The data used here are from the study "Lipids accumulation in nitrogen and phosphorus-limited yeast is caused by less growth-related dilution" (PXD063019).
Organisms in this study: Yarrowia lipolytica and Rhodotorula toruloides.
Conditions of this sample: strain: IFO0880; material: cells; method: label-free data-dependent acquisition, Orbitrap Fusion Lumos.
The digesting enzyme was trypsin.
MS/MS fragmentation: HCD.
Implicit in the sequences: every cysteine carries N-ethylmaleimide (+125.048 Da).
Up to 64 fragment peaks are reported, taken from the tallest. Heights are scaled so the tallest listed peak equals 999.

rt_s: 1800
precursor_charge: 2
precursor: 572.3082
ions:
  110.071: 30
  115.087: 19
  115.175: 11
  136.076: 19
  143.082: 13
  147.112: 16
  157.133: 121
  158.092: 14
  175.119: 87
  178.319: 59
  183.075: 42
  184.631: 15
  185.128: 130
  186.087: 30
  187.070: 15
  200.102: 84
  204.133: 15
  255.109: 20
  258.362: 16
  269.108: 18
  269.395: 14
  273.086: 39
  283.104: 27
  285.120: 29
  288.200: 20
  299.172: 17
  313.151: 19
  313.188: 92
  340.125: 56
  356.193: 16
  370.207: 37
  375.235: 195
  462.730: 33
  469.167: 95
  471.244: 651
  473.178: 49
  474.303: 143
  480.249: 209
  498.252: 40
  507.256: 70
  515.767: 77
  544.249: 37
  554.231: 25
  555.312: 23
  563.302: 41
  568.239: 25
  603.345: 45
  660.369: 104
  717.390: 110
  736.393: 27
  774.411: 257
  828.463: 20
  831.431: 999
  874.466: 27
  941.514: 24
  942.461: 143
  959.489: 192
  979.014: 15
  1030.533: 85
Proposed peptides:
1) LAQGGGGEVSIR: confident, 99%
Mass error: -2.2 ppm | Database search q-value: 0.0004
Annotation: 157.133 = a2; 158.092 = y1-17; 175.119 = y1; 185.128 = b2; 186.087 = internal QG; 187.070 = internal GE; 200.102 = internal AQ; 288.200 = y2; 313.188 = b3; 370.207 = b4; 375.235 = y3; 471.244 = y10-18^2; 474.303 = y4; 480.249 = y10^2; 507.256 = y11-17^2; 515.767 = y11^2; 563.302 = prec-18^2; 603.345 = y5; 660.369 = y6; 717.390 = y7; 774.411 = y8; 831.431 = y9; 942.461 = y10-17; 959.489 = y10; 1030.533 = y11